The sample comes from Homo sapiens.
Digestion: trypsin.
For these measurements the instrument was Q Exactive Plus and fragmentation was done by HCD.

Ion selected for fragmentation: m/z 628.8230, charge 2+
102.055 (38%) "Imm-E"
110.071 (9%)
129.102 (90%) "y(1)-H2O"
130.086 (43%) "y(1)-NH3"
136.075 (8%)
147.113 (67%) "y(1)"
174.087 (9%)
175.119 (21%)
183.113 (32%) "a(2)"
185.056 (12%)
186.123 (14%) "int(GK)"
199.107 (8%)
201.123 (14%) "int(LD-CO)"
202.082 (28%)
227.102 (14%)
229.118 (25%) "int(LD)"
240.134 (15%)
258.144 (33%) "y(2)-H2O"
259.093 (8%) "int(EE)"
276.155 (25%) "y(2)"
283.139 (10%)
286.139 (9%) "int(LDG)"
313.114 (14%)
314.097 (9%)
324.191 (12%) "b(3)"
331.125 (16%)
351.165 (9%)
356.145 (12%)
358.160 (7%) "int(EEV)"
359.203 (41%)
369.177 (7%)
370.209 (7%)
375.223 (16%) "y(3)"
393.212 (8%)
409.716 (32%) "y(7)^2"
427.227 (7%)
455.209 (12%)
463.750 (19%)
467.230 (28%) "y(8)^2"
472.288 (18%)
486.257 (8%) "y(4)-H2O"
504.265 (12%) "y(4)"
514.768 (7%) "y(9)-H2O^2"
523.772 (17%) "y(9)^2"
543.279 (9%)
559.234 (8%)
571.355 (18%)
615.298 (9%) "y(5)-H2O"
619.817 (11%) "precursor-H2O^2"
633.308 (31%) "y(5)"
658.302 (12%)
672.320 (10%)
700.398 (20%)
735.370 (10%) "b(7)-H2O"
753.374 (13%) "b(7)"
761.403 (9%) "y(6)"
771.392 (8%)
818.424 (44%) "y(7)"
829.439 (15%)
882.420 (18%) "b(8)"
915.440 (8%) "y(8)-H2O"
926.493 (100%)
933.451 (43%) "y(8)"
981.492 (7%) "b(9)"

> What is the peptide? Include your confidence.
(pyro)-QVLDGKEEVEK, probability 99%

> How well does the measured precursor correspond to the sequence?
The expected m/z is 628.8221, making the error +1.5 ppm.

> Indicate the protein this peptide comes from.
TATA element modulatory factor (TMF1, P82094), residues 609 to 619.

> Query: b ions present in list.
b3, b7, b8 and b9.

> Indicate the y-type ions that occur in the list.
y1, y2, y3, y4, y5, y6, y7, y8 and y9.